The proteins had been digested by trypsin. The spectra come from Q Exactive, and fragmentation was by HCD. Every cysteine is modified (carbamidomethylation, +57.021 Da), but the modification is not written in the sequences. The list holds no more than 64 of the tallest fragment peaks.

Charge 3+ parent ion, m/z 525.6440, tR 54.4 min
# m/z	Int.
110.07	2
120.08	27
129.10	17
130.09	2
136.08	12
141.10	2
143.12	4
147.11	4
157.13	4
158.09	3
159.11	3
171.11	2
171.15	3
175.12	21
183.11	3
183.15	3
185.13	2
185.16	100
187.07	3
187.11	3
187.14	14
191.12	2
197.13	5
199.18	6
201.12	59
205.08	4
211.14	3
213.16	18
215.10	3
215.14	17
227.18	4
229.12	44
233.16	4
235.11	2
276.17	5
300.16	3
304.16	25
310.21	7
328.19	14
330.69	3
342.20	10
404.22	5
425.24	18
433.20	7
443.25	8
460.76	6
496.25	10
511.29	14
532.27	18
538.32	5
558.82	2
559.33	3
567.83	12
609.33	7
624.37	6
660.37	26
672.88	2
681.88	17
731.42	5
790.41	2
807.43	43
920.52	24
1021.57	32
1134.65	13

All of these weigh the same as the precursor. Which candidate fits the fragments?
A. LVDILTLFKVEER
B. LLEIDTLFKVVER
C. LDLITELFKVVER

A, that is, LVDILTLFKVEER. Matched b and y ions per candidate: 19 for A, 4 for B and 5 for C.

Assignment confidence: confident
Peak annotations: 175.12 [y1+], 304.16 [y2+], 433.20 [y3+], 532.27 [y4+], 660.37 [y5+], 330.69 [y5++], 807.43 [y6+], 404.22 [y6++], 920.52 [y7+], 460.76 [y7++], 1021.57 [y8+], 511.29 [y8++], 1134.65 [y9+], 567.83 [y9++], 624.37 [y10++], 681.88 [y11++], 731.42 [y12++], 213.16 [b2+], 328.19 [b3+], 158.09 [y1-NH3+], 790.41 [y6-NH3+], 558.82 [y9-H2O++], 672.88 [y11-H2O++], 185.16 [a2+], 187.11 [int(VD-CO)], 187.14 [int(LT-CO)], 197.13 [int(LT-H2O)], 199.18 [int(IL-CO)], 201.12 [int(DI-CO)], 215.10 [int(VD)], 215.14 [int(LT)], 227.18 [int(IL)], 229.12 [int(DI)], 276.17 [int(FK)], 342.20 [int(DIL)], 443.25 [int(DILT)], 120.08 [F immonium], 559.33 [y9-H2O++ isotope]